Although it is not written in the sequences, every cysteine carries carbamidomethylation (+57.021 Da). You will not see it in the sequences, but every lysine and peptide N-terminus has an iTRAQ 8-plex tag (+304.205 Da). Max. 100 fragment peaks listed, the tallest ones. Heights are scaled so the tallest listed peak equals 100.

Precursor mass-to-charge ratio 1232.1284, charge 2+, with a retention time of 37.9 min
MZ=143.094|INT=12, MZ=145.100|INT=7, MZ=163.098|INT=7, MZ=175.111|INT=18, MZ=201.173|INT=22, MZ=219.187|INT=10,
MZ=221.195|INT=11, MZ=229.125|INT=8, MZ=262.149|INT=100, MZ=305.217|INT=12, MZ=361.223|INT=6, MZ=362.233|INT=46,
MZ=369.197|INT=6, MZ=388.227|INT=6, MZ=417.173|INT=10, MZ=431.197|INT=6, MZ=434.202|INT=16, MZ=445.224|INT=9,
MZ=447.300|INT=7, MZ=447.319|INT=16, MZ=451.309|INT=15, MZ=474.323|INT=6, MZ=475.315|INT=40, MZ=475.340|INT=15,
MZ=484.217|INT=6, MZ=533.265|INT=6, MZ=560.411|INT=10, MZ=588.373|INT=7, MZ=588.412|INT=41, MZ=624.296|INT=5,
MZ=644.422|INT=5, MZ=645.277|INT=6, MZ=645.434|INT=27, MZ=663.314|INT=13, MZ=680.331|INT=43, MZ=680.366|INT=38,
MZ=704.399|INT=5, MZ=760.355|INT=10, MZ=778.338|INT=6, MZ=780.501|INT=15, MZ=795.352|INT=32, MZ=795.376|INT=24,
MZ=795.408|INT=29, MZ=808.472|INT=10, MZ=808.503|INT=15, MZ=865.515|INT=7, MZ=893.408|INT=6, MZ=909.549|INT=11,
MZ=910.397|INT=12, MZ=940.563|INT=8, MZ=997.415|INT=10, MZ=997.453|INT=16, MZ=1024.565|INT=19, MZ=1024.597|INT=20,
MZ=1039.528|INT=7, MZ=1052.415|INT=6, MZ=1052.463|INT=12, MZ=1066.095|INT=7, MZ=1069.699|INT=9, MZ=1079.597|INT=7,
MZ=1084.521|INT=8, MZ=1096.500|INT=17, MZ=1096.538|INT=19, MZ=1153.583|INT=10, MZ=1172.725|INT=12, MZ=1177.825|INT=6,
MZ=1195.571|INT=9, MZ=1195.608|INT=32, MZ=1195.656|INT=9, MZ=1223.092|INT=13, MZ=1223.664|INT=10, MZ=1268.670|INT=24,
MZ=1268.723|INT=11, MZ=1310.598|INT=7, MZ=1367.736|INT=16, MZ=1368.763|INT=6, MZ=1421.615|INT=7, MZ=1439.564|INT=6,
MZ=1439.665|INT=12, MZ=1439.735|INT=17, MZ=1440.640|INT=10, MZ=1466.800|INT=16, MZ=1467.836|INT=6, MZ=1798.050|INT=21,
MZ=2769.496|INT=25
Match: GILGYTDEDVVSNDFVGDSR with an M+1 precursor - about even or GILGYTEDDVVSTDFLGDSR - about even
Different peptides fit this precursor.
Peaks accounted for (top candidate):
262.149 y2
362.233 b1
417.173 y4-NH3
434.202 y4
447.319 a2
475.315 b2
533.265 y5
560.411 a3
588.412 b3
645.434 b4
663.314 y6-NH3
680.331 y6
778.338 y7-NH3
795.352 y7
808.472 b5
909.549 b6
1024.565 b7
1153.583 b8
1223.092 precursor-NH3 2+
1421.615 y13-NH3

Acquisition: Material from Arachis hypogaea was analysed. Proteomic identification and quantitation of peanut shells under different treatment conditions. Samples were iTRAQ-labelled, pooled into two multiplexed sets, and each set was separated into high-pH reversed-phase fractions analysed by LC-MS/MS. Experimental condition: run type: fraction series; material: shell; extract: high-pH reversed-phase peptide fraction; itraq channels: mixed treatment conditions. Protease: trypsin. Instrument of acquisition: TripleTOF 5600.